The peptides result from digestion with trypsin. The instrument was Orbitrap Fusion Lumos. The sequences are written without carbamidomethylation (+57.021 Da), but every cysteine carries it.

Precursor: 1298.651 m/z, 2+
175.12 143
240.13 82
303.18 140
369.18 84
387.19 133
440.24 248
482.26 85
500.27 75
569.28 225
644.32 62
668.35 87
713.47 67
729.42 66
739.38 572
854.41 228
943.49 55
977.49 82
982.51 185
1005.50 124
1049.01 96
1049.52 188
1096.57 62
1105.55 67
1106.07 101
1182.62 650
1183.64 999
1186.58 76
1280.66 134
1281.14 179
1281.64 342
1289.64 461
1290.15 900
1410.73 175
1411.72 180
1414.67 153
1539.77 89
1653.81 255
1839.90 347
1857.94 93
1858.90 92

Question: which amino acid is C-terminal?
Arginine, written R.

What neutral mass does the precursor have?
A neutral mass of 2595.287 Da follows from (m/z − 1.00728) × 2.

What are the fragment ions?
175.12 y1, 240.13 b2-H2O, 303.18 y2, 369.18 b3-H2O, 387.19 b3, 440.24 y3, 482.26 b4-H2O, 500.27 b4, 569.28 y4, 644.32 b6, 668.35 y5, 739.38 y6, 854.41 y7, 943.49 b8, 982.51 y8, 1005.50 y17++, 1049.01 y18++, 1096.57 y19-H2O++, 1105.55 y19++, 1182.62 y10, 1186.58 b10, 1281.64 b11-H2O, 1289.64 prec-H2O++, 1290.15 prec-NH3++, 1410.73 y12, 1411.72 y12 M+1, 1414.67 b12, 1539.77 y13, 1653.81 y14, 1839.90 y15, 1857.94 b16

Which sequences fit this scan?
EKEISGLWNELDSLKDAVEHQR [99%]

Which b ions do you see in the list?
b3, b4, b6, b8, b10, b12 and b16.

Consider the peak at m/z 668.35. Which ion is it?
It is y5 at m/z 668.35: the last 5 residues (VEHQR), charge 1+.

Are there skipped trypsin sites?
The chain stayed uncut after K2 and K15, which makes 2.